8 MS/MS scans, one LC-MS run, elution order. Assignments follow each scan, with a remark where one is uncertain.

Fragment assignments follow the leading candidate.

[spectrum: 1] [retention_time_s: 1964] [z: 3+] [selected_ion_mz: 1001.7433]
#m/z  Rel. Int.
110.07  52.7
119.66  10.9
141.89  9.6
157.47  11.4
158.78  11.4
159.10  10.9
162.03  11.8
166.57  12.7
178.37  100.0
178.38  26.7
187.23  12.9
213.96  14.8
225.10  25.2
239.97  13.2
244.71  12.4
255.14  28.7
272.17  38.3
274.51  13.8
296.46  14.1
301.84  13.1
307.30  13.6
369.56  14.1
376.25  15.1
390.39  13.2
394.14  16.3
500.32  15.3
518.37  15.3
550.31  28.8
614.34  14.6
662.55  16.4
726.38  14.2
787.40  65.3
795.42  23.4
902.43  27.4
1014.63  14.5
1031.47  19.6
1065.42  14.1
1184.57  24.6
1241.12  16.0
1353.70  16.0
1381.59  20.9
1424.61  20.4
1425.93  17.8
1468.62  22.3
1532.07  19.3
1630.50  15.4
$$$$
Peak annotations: y2 +PR 272.17; y8 787.40; y9 +D 902.43; y10 +E 1031.47; b1 +(tmtpro)-A 376.25; b3 +SS 550.31; b6 +SSA 795.42; b10 1184.57; y2-NH3 255.14; Imm-H 110.07
Peptide candidates:
  (tmtpro)-ASSSSASSQSHS(ph)STS(ph)EEDSSAAAQPR: 15%
  (tmtpro)-ASSSSASSQSHS(ph)S(ph)TSEEDSSAAAQPR: 15%
  (tmtpro)-ASSSSASSQSHSS(ph)TS(ph)EEDSSAAAQPR: 15%
  (tmtpro)-ASSSSASSQSHS(ph)ST(ph)SEEDSSAAAQPR: 5%
The peaks do not settle the modification site.

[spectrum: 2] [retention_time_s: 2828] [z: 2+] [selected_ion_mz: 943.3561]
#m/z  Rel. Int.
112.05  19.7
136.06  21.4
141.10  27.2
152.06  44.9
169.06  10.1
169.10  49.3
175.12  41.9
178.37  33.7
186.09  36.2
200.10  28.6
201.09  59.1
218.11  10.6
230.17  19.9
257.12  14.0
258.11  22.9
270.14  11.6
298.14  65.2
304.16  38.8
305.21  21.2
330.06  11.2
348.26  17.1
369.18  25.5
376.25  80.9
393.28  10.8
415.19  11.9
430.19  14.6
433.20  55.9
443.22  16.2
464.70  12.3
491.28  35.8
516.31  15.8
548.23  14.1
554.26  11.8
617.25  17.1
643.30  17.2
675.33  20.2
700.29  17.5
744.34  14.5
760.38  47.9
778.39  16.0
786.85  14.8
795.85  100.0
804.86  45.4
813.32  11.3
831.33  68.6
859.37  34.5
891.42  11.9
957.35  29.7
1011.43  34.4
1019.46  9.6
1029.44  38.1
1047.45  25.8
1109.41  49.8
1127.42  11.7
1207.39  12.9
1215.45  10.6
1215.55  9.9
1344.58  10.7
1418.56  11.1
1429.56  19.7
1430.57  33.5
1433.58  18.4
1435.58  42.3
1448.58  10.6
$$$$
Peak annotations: y2 +QA 218.11; y7 643.30; b1 +(tmtpro)-A 376.25; b2 +D 491.28; y2-H2O 200.10; y2-NH3 201.09; y3-H2O 257.12; y3-NH3 258.11; b4-H3PO4 675.33; b6-H2O 957.35; a1 348.26; tag ion 305.21
Peptide candidates:
  (tmtpro)-ADS(ph)DSDST(ph)PAEAGQA: 30%
  (tmtpro)-ADS(ph)DS(ph)DSTPAEAGQA: 25%
  (tmtpro)-ADS(ph)DSDS(ph)TPAEAGQA: 20%
  (tmtpro)-ADSDS(ph)DST(ph)PAEAGQA: 10%
The peaks do not settle the modification site.

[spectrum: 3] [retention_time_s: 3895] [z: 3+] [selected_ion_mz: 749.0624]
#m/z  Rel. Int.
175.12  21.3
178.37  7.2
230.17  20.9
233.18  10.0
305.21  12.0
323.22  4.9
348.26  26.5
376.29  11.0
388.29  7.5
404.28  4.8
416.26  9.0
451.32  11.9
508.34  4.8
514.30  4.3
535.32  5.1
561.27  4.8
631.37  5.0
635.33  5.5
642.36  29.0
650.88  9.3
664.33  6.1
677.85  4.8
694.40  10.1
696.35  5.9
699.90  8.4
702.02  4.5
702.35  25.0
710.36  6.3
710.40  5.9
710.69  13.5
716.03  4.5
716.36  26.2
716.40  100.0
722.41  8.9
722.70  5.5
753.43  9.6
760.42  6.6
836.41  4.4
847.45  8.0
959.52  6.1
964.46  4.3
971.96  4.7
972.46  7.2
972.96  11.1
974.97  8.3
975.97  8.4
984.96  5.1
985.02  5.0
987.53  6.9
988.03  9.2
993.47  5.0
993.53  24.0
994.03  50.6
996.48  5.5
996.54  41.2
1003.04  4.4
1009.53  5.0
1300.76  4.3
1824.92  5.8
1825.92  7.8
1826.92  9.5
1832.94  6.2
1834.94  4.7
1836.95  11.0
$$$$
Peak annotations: y1 +R 175.12; y3 +QL 416.26; y5 +PE 642.36; y8 +PK(tmtpro)E 1300.76; y8^2+ 650.88; y9^2+ +S 694.40; b3-H3PO4 631.37; b4-H3PO4 760.42; b5-H3PO4 847.45; b8-H3PO4^2+ 753.43; precursor-H3PO4^3+ 716.40; tag ion 305.21
Peptide candidates:
  (ac)-S(ph)K(tmtpro)SESPK(tmtpro)EPEQLR: 65%
  (ac)-SK(tmtpro)S(ph)ESPK(tmtpro)EPEQLR: 30%
The peaks do not settle the modification site.

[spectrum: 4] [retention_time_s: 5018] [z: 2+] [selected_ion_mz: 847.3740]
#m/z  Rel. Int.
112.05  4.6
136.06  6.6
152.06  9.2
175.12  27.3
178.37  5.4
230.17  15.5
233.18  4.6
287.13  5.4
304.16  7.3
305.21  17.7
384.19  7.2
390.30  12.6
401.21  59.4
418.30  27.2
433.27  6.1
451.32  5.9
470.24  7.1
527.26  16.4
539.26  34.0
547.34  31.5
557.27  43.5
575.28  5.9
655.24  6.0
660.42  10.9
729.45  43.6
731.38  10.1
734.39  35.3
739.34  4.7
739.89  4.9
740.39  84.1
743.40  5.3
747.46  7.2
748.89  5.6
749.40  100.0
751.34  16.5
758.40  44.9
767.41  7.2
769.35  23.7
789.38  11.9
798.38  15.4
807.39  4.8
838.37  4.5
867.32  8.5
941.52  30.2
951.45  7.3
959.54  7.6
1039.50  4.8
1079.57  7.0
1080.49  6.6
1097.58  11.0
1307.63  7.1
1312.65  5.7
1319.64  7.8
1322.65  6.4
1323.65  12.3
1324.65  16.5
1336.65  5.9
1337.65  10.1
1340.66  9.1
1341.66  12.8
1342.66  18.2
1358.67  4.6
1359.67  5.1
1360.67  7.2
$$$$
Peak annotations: y1 +R 175.12; y2 +E 304.16; y3 +P 401.21; y5 +SS(ph) 655.24; y7 +PD 867.32; b1 +(tmtpro)-L 418.30; b2 +E 547.34; b3 +I 660.42; b6 +S(ph)PD 1039.50; y2-NH3 287.13; y3-NH3 384.19; y4-H3PO4 470.24; y5-H3PO4 557.27; y7-H3PO4 769.35; b4-H3PO4 729.45; b6-H3PO4 941.52; a1 390.30; precursor-H3PO4^2+ 798.38; precursor-H2O^2+ 838.37; tag ion 305.21
Peptide candidates:
  (tmtpro)-LEIS(ph)PDSS(ph)PER: 98%
Elemental formula: C59[13C]7H111N15[15N]2O30P2 | Backbone bonds with an ion: 8 of 10 | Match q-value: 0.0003

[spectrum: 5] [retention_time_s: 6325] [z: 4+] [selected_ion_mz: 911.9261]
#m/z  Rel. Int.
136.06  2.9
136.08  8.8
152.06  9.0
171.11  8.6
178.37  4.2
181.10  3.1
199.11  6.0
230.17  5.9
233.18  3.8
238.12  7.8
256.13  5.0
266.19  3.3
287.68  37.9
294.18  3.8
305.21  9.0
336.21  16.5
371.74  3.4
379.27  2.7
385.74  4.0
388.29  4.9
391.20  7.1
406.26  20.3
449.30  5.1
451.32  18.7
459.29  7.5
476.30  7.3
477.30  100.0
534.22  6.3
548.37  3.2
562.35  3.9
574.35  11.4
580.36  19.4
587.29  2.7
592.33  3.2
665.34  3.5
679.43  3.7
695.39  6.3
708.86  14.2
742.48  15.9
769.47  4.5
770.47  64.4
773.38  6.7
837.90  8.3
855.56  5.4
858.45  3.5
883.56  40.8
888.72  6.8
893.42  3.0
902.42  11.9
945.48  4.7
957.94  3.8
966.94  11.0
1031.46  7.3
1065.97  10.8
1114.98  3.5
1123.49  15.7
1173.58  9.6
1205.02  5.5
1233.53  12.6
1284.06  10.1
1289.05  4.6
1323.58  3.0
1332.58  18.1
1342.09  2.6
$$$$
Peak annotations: y1 +K(tmtpro) 451.32; y2 +E 580.36; y3 +D 695.39; y4 +Y 858.45; y5 +S 945.48; y7 +PM 1173.58; y7^2+ 587.29; y8^2+ +R 665.34; y9^2+ +S 708.86; y10^2+ +E 773.38; y11^2+ +E 837.90; y12^2+ +E 902.42; y13^2+ +E 966.94; y14^2+ +E 1031.46; b1 +(tmtpro)-T 406.26; b2 +A 477.30; b3 +P 574.35; b5 +PV 770.47; b6 +L 883.56; y2-H2O 562.35; y12-H2O^2+ 893.42; y13-H2O^2+ 957.94; y15-H3PO4^2+ 1065.97; y16-H3PO4^2+ 1123.49; y17-H3PO4^2+ 1205.02; y18-H3PO4^2+ 1233.53; y19-H3PO4^2+ 1284.06; y20-H3PO4^2+ 1332.58; b2-H2O 459.29; b21-NH3^2+ 1342.09; a2 449.30; a5 742.48; a6 855.56; internal-PT-CO 171.11; internal-PT-H2O 181.10; internal-PT 199.11; internal-PTG-H2O 238.12; internal-PTG 256.13; internal-PPV 294.18; internal-PTGYD 534.22; Imm-Y 136.08; tag ion 305.21
Peptide candidates:
  (tmtpro)-TAPPVLPTGYDS(ph)EEEEESRPMSYDEK(tmtpro): 99%
Elemental formula: C142[13C]14H241N32[15N]4O59PS | Backbone bonds with an ion: 18 of 25 | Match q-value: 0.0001

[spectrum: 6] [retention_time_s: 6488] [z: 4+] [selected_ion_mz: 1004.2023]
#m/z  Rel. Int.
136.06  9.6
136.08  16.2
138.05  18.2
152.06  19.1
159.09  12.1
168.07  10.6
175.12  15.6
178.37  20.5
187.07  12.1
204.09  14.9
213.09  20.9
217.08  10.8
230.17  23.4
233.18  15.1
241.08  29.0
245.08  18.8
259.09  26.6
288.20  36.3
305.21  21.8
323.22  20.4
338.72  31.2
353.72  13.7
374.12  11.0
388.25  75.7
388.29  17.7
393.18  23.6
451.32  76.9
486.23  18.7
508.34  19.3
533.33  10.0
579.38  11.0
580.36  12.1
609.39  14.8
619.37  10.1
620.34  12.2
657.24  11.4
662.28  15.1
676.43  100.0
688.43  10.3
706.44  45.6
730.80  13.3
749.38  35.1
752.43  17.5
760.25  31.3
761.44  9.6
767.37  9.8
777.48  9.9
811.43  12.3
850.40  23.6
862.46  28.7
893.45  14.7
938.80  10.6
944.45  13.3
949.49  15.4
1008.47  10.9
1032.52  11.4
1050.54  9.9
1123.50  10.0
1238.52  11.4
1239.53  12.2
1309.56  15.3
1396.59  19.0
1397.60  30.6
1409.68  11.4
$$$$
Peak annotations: y1 +K(tmtpro) 451.32; y2 +Q 579.38; y3 +P 676.43; y3^2+ 338.72; b2 +(tmtpro)-WE 620.34; b3 +E 749.38; b4 +L 862.46; b5 +S 949.49; b6 +T 1050.54; b10 1409.68; b6-H2O 1032.52; internal-PEEGED 657.24; Imm-W 159.09; tag ion 305.21
Peptide candidates:
  (tmtpro)-WEELSTSGSQPDAPPDT(ph)PGDPEEGEDTEPQK(tmtpro): 55%
  (tmtpro)-WEELSTSGSQPDAPPDTPGDPEEGEDT(ph)EPQK(tmtpro): 20%
  (tmtpro)-WEELSTS(ph)GSQPDAPPDTPGDPEEGEDTEPQK(tmtpro): 5%
  (tmtpro)-WEELSTSGS(ph)QPDAPPDTPGDPEEGEDTEPQK(tmtpro): 5%
The peaks do not settle the modification site.

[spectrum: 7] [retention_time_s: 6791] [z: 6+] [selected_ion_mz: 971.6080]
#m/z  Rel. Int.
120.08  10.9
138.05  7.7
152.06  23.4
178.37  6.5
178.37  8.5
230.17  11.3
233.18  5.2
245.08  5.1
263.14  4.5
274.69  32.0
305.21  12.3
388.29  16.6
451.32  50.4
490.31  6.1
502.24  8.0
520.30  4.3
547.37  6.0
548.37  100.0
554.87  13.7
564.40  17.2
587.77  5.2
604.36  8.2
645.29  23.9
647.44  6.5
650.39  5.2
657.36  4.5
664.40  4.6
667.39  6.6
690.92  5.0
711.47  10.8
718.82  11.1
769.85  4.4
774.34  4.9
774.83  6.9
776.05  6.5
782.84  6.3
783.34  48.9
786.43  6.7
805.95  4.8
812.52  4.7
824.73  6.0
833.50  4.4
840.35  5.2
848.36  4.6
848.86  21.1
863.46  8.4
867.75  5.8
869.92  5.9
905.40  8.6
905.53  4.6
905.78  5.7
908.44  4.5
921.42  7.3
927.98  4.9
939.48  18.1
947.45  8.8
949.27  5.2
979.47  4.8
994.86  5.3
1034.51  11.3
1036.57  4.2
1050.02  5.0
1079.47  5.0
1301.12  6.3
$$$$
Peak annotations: y1 +K(tmtpro) 451.32; y2 +P 548.37; y2^2+ 274.69; y3 +V 647.44; y5 +GE 833.50; y7^2+ +K(tmtpro)D 690.92; y9^2+ +DD 805.95; y10^2+ +D 863.46; y11^2+ +E 927.98; y13^2+ +DE 1050.02; b2 +(tmtpro)-SQ 520.30; b3 +H 657.36; b12^2+ 782.84; b12-NH3^2+ 774.34; Imm-F 120.08; tag ion 305.21
Peptide candidates:
  (tmtpro)-SQHSSGNGNDFEMITK(tmtpro)EELEQQT(ph)DGDC(cam)DEEDDDK(tmtpro)DGEVPK(tmtpro): 35%
  (tmtpro)-SQHSSGNGNDFEMIT(ph)K(tmtpro)EELEQQTDGDC(cam)DEEDDDK(tmtpro)DGEVPK(tmtpro): 30%
  (tmtpro)-SQHS(ph)SGNGNDFEMITK(tmtpro)EELEQQTDGDC(cam)DEEDDDK(tmtpro)DGEVPK(tmtpro): 10%
  (tmtpro)-SQHSS(ph)GNGNDFEMITK(tmtpro)EELEQQTDGDC(cam)DEEDDDK(tmtpro)DGEVPK(tmtpro): 10%
The peaks do not settle the modification site.

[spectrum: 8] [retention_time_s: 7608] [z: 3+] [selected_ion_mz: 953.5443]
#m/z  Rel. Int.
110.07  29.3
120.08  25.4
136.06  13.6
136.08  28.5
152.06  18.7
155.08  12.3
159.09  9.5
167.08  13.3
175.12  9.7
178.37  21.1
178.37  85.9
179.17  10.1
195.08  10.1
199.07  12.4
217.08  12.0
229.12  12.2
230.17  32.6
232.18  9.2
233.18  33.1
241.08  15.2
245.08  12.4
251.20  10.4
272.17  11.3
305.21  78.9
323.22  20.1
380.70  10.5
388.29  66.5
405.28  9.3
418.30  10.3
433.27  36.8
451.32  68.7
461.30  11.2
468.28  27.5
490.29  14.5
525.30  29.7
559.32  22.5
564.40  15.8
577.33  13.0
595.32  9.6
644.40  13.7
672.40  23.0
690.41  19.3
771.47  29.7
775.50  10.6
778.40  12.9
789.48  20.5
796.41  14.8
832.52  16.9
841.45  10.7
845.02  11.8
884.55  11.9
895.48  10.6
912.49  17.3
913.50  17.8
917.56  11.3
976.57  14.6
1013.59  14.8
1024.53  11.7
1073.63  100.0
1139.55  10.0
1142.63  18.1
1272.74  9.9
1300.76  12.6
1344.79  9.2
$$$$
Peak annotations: y1 +K(tmtpro) 451.32; y2 +L 564.40; y4 +PN 775.50; y5 +G 832.52; y7 +GS 976.57; y8 +P 1073.63; b1 +(tmtpro)-Q 433.27; b2 +G 490.29; b3-H3PO4 559.32; b4-H3PO4 672.40; b5-H3PO4 771.47; b6-H3PO4 884.55; b7-H3PO4 1013.59; b8-H3PO4 1142.63; a1 405.28; tag ion 305.21
Peptide candidates:
  (tmtpro)-QGS(ph)LVLEELK(tmtpro)PGSGPNLK(tmtpro): 99%
Elemental formula: C106[13C]21H216N25[15N]6O39P | Backbone bonds with an ion: 8 of 17

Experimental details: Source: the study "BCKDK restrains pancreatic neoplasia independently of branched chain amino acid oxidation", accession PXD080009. Species of origin: Mus musculus. Experimental condition: material: pancreas tissue; extract: phosphopeptide enrichment (Fe-NTA). The digest was prepared with trypsin. Setup: Orbitrap Fusion Lumos, HCD.